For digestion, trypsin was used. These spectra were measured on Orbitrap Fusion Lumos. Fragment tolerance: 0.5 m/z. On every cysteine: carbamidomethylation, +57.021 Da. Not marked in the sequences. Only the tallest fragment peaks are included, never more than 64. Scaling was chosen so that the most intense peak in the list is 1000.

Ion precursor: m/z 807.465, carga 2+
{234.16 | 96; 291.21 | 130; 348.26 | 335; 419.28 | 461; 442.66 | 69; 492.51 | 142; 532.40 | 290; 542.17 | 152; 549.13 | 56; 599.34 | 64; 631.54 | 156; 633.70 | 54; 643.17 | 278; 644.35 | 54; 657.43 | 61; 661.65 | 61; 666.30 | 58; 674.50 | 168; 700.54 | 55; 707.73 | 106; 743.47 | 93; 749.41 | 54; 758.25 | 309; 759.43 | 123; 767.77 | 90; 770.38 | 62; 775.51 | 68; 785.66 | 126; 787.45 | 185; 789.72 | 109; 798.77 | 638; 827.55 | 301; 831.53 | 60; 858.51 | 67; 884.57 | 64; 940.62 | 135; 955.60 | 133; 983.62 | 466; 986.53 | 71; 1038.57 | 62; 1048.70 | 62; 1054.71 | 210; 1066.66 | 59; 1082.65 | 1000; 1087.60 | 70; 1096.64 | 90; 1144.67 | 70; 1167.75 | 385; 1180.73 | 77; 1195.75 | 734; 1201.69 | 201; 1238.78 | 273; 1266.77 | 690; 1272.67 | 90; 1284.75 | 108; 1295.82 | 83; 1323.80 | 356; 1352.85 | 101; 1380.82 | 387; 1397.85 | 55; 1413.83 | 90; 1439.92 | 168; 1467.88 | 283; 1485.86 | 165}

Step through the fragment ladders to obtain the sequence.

The precursor m/z of 807.465 at charge 2+ translates to a neutral mass of 1612.915 Da.

The y-ion series, read from the C-terminus, with a start of 19.018 (water plus a proton):
y2 234.16: +215.14 = a gap that could be K/Q + S, or N + T
y3 291.21: +57.05 = G
y4 348.26: +57.05 = G
y5 419.28: +71.02 = A
y6 532.40: +113.12 = L/I
y7 631.54: +99.14 = V
y9 827.55: +196.01 = a gap that could be P + V
y10 940.62: +113.07 = L/I
y11 1096.64: +156.02 = R
y13 1284.75: +188.11 = a gap that could be G + M, or S + T
y14 1413.83: +129.08 = E
MH+ minus the last y ion: 200.09 = a gap that could be A + E, or L/I + S, or T + V

b ions in order from the N-terminus, measured from a proton (1.007):
b? 674.50: +673.49 = residues not identified by this step
b? 787.45: +112.95 = L/I
b? 884.57: +97.12 = P
b? 983.62: +99.05 = V
b? 1082.65: +99.03 = V
b? 1195.75: +113.10 = L/I
b? 1266.77: +71.02 = A
b? 1323.80: +57.03 = G
b? 1380.82: +57.02 = G
b? 1467.88: +87.06 = S
Gap between the last b ion and the whole peptide (MH+, less water): 128.03 = K/Q

Putting the steps together: [gap 200.09]E[gap 188.11]RLPVVLAGGS(K/Q). This is not a full sequence. Mass does not tell L from I, so L stands for either.

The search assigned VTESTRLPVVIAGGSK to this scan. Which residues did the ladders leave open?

The gap of 200.09 is VT, calculated 200.116.
The gap of 188.11 is ST, calculated 188.080.
The peptide's calculated mass is 1612.915 Da.

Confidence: near certain, 99%
What each peak is: 234.16: y2 | 291.21: y3 | 348.26: y4 | 419.28: y5 | 532.40: y6 | 631.54: y7 | 827.55: y9 | 940.62: y10 | 1096.64: y11 | 549.13: y11^2+ | 599.34: y12^2+ | 1284.75: y13 | 643.17: y13^2+ | 1413.83: y14 | 707.73: y14^2+ | 758.25: y15^2+ | 674.50: b6 | 787.45: b7 | 884.57: b8 | 983.62: b9 | 492.51: b9^2+ | 1082.65: b10 | 1195.75: b11 | 1266.77: b12 | 1323.80: b13 | 1380.82: b14 | 1467.88: b15 | 1180.73: y12-17 | 657.43: b6-17 | 770.38: b7-17 | 955.60: a9 | 1054.71: a10 | 1238.78: a12 | 1295.82: a13 | 1352.85: a14 | 798.77: parent-18^2+